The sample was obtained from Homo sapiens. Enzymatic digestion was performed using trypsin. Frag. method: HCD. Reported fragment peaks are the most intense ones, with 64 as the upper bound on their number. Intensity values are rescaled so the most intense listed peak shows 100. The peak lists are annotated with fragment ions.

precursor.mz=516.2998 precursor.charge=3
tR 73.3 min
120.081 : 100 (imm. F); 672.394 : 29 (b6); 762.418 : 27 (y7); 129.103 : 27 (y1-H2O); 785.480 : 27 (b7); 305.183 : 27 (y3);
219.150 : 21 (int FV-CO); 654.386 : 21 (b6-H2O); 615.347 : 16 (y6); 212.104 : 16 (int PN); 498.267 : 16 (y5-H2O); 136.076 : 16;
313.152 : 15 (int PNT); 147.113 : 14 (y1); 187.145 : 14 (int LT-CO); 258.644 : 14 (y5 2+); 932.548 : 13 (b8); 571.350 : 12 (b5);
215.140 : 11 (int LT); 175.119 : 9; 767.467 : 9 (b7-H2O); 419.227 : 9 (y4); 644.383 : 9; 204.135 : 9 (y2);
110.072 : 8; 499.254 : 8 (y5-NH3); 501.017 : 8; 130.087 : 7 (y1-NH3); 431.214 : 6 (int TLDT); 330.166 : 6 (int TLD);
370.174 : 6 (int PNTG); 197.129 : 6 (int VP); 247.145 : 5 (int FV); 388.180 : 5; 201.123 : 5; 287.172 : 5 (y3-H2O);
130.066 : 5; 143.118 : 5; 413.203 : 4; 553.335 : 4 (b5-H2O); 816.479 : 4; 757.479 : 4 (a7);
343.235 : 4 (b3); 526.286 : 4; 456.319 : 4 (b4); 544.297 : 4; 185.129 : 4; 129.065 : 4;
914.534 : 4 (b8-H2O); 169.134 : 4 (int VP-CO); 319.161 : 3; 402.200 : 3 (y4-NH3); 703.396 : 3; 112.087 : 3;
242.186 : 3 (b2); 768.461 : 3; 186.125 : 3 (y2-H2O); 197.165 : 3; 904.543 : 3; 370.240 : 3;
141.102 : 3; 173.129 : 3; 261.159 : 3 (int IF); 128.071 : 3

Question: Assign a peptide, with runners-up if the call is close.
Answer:
  KLTLDTIFVPNTGK: high

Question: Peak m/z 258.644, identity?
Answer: You are looking at y5 2+ at m/z 258.644, which corresponds to the last 5 residues (PNTGK), charge 2+.

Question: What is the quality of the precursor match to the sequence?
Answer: m/z (calc) = 516.2995; error = +0.6 ppm.

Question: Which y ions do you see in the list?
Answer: y1, y2, y3, y4, y5, y6 and y7.